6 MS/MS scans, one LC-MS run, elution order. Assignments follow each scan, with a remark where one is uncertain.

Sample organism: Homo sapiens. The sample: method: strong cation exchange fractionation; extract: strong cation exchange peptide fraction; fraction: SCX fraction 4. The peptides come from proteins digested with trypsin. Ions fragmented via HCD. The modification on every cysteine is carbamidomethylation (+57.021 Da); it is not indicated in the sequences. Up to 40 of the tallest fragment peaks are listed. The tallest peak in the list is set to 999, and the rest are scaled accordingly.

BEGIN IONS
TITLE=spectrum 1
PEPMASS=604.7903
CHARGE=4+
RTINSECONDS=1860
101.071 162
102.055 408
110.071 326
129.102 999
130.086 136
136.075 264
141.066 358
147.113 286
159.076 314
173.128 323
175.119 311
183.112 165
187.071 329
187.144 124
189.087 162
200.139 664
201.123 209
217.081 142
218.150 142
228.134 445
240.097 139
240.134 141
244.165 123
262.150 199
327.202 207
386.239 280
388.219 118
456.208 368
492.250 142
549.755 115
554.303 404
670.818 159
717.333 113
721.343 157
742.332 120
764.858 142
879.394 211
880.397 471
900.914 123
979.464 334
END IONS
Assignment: ADTSLKSNASTLESHETEEPAAK
Reliability: high, 90%
PTMs: none
Precursor neutral mass: 2415.132 Da
Assigned peaks: 102.06 = immonium E; 110.07 = immonium H; 129.10 = y1-H2O; 130.09 = y1-NH3; 147.11 = y1; 159.08 = a2; 187.07 = b2; 200.14 = y2-H2O; 201.12 = y2-NH3; 218.15 = y2; 240.13 = PAA internal; 386.24 = y4; 549.76 = y10^2+; 670.82 = y12^2+; 721.34 = y13^2+; 764.86 = y14^2+; 900.91 = y17^2+

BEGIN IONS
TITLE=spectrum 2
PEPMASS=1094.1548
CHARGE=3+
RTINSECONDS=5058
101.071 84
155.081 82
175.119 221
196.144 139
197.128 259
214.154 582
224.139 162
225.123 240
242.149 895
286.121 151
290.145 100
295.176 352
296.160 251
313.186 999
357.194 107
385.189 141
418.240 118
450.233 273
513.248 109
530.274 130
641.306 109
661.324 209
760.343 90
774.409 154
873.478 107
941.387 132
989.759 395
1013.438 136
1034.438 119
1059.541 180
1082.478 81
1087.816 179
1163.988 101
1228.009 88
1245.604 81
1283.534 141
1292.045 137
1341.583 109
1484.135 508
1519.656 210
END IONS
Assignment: QLAPGMVQQMQSVCSDCNGEGEVINEKDR isolated at M+1
Reliability: high, 90%
PTMs: only the fixed ones
Precursor neutral mass: 3279.443 Da (M+1 peak)
Assigned peaks: 101.07 = a1; 155.08 = PG internal; 175.12 = y1; 214.15 = a2; 224.14 = b2-H2O; 225.12 = b2-NH3; 242.15 = b2; 286.12 = PGM internal; 290.15 = y2; 295.18 = b3-H2O; 296.16 = b3-NH3; 313.19 = b3; 385.19 = PGMV internal; 418.24 = y3; 450.23 = b5-NH3; 513.25 = PGMVQ internal; 530.27 = y9^2+; 641.31 = PGMVQQ internal; 661.32 = y5; 760.34 = y13^2+; 774.41 = y6; 873.48 = y7; 941.39 = y16^2+; 989.76 = y26^3+; 1013.44 = y27^3+; 1034.44 = y18^2+; 1059.54 = y9; 1087.82 = prec-H2O^3+; 1163.99 = y20^2+; 1228.01 = y21^2+; 1245.60 = y11; 1283.53 = y22-NH3^2+; 1292.05 = y22^2+; 1341.58 = y23^2+; 1484.14 = y26^2+

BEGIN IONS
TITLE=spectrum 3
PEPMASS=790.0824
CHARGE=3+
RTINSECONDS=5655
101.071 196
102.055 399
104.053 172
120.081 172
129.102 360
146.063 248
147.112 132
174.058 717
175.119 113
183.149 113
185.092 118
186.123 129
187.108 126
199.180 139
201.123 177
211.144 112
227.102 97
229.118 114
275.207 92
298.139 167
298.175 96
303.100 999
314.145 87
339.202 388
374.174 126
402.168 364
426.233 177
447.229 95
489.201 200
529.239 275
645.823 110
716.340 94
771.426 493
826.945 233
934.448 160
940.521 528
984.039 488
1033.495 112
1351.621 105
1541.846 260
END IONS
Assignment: [Acetyl]-MEVSPLQPVNENMQVNKIKK
Reliability: high, 90%
PTMs: acetylation on the N-terminus
Precursor neutral mass: 2367.225 Da
Assigned peaks: 101.07 = immonium Q; 102.06 = immonium E; 104.05 = immonium M; 129.10 = y1-H2O; 146.06 = a1; 147.11 = y1; 174.06 = b1; 183.15 = PL-CO internal; 185.09 = SP internal; 187.11 = VS internal; 201.12 = EV-CO internal; 211.14 = PL internal; 229.12 = EV internal; 275.21 = y2; 298.18 = SPL internal; 303.10 = b2; 339.20 = PLQ internal; 374.17 = a3; 402.17 = b3; 426.23 = SPLQ internal; 489.20 = b4; 771.43 = y13^2+; 826.95 = y14-NH3^2+; 940.52 = y16^2+; 984.04 = y17^2+; 1541.85 = y13

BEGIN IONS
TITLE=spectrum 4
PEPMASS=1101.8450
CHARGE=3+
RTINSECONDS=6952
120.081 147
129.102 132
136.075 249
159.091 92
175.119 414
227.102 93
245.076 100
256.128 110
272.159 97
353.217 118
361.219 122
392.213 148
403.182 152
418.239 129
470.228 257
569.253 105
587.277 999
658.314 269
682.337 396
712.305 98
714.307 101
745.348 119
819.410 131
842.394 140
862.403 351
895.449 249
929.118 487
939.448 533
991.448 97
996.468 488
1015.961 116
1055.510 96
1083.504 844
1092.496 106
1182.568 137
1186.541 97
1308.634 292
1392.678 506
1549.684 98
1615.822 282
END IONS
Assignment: NQDEINKNVMSAFGLTDDQVSGPPSAPAEDR isolated at M+1
Reliability: high, 90%
PTMs: none
Precursor neutral mass: 3302.513 Da (M+1 peak)
Assigned peaks: 120.08 = immonium F; 175.12 = y1; 245.08 = DE internal; 256.13 = PSA internal; 272.16 = GLT internal; 470.23 = y9^2+; 587.28 = y5; 658.31 = y6; 714.31 = b6; 745.35 = y7; 842.39 = b7; 939.45 = y9; 996.47 = y10; 1055.51 = b9; 1083.50 = y11; 1182.57 = y12; 1186.54 = b10

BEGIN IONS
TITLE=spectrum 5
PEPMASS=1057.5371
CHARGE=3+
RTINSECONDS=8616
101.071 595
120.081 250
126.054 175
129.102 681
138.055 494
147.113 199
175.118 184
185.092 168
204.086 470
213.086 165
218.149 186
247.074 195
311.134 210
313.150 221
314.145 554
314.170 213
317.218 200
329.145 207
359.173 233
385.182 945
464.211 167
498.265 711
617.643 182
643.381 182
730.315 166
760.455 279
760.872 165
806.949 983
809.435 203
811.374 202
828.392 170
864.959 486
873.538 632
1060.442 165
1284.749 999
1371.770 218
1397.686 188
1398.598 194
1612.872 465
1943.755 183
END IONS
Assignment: ANQAIQMACQNLVDPGSSPSQVLSAATIVAK isolated at M+1
Reliability: high, 90%
PTMs: only the fixed ones
Precursor neutral mass: 3169.589 Da (M+1 peak)
Assigned peaks: 101.07 = immonium Q; 129.10 = y1-H2O; 147.11 = y1; 185.09 = SP internal; 213.09 = DP internal; 218.15 = y2; 313.15 = PSQ internal; 314.15 = b3; 317.22 = y3; 329.15 = PGSS internal; 385.18 = b4; 498.27 = b5; 760.46 = y8; 806.95 = y17^2+; 811.37 = b8-NH3; 873.54 = y9; 1284.75 = y13; 1371.77 = y14

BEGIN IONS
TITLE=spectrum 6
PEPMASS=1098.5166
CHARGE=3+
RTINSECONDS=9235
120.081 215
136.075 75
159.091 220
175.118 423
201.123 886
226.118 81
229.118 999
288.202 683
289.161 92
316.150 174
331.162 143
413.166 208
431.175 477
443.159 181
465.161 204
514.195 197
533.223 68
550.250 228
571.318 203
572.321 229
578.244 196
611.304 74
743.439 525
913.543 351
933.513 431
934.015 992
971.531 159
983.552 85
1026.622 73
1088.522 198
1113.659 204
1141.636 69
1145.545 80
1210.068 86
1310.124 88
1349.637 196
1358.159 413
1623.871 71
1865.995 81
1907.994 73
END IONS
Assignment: DLSDFPSLENGMGTN[Deamidated]DEDELSLGLPTELKR
Reliability: moderate, 75%
Next best: DLSDFPSLEN[Deamidated]GMGTNDEDELSLGLPTELKR (very low, 15%)
Too few site-determining ions to place the modification firmly.
Precursor neutral mass: 3292.528 Da
Assigned peaks under the best match: 120.08 = immonium F; 175.12 = y1; 201.12 = a2; 229.12 = b2; 316.15 = b3; 413.17 = b4-H2O; 431.18 = b4; 550.25 = a5; 578.24 = b5; 743.44 = y6; 913.54 = y8; 1026.62 = y9; 1088.52 = y20^2+; 1113.66 = y10; 1145.55 = y21^2+; 1210.07 = y22^2+; 1310.12 = y24^2+; 1349.64 = y25-H2O^2+